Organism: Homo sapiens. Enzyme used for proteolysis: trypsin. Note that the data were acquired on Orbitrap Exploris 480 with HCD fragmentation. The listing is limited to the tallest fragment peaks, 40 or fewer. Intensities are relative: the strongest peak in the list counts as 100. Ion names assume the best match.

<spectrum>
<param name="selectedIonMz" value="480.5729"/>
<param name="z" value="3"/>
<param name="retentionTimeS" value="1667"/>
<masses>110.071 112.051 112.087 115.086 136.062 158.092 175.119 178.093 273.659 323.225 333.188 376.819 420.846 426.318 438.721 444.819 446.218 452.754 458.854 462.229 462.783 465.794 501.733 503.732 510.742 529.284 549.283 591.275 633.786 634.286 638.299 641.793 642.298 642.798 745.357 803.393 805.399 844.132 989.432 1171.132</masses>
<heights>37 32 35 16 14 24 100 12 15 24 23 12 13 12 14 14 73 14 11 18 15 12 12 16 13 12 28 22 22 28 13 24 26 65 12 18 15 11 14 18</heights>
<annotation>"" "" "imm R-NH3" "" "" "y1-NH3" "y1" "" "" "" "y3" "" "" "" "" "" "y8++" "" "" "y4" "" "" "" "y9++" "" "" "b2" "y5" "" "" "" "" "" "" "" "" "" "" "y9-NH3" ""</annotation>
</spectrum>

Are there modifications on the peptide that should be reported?
Yes. Modification(s): a TMTpro tag on the N-terminus.

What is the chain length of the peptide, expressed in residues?
10 residues in total.

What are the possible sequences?
1) (+304.21)-EDGSREEGTR, 0.99

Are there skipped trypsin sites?
1, on the C-terminal side of R5.

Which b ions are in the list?
b2.